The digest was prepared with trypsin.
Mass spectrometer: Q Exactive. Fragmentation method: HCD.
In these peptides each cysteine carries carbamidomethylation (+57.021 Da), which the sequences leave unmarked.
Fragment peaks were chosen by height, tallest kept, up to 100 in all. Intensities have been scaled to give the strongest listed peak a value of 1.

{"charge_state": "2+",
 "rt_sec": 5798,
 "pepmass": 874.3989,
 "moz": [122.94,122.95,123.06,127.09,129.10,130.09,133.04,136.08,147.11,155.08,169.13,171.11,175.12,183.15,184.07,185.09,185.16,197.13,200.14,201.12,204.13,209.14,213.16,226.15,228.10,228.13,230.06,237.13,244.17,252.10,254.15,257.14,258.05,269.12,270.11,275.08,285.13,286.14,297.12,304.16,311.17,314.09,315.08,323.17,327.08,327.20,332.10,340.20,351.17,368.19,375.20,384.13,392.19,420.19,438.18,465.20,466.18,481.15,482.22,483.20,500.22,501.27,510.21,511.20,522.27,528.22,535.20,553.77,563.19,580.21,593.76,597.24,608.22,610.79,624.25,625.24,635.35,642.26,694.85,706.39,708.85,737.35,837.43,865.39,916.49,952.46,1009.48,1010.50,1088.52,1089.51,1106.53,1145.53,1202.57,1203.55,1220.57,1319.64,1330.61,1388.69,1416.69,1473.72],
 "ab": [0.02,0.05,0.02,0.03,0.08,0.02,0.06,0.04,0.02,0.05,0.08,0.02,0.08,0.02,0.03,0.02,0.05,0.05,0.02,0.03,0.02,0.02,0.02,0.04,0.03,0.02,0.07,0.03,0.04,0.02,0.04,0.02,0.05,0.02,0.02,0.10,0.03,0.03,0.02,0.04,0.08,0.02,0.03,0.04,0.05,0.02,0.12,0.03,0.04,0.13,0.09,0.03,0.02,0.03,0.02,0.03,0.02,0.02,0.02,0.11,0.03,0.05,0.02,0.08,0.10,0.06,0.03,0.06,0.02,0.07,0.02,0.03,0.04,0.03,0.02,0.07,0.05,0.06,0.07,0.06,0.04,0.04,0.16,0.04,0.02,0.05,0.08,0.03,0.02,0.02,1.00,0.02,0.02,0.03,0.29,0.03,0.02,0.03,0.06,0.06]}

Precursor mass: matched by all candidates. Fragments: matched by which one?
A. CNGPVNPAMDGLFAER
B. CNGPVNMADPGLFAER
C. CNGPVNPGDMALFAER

C
The b and y ion matches total 19 for A, 18 for B and 21 for C.

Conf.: 0.99
Peaks accounted for: 175.12 (y1+) | 304.16 (y2+) | 375.20 (y3+) | 522.27 (y4+) | 635.35 (y5+) | 706.39 (y6+) | 837.43 (y7+) | 952.46 (y8+) | 1009.48 (y9+) | 1106.53 (y10+) | 553.77 (y10++) | 1220.57 (y11+) | 610.79 (y11++) | 1319.64 (y12+) | 1416.69 (y13+) | 708.85 (y13++) | 1473.72 (y14+) | 275.08 (b2+) | 332.10 (b3+) | 528.22 (b5+) | 642.26 (b6+) | 1088.52 (y10-H2O+) | 1089.51 (y10-NH3+) | 1202.57 (y11-H2O+) | 1203.55 (y11-NH3+) | 258.05 (b2-NH3+) | 314.09 (b3-H2O+) | 315.08 (b3-NH3+) | 510.21 (b5-H2O+) | 511.20 (b5-NH3+) | 624.25 (b6-H2O+) | 625.24 (b6-NH3+) | 133.04 (a1+) | 500.22 (a5+) | 865.39 (prec-H2O++) | 127.09 (int. GP-CO) | 155.08 (int. GP) | 169.13 (int. PV-CO) | 197.13 (int. PV) | 254.15 (int. GPV) | 269.12 (int. NGP) | 270.11 (int. PGD) | 311.17 (int. PVN) | 368.19 (int. NGPV)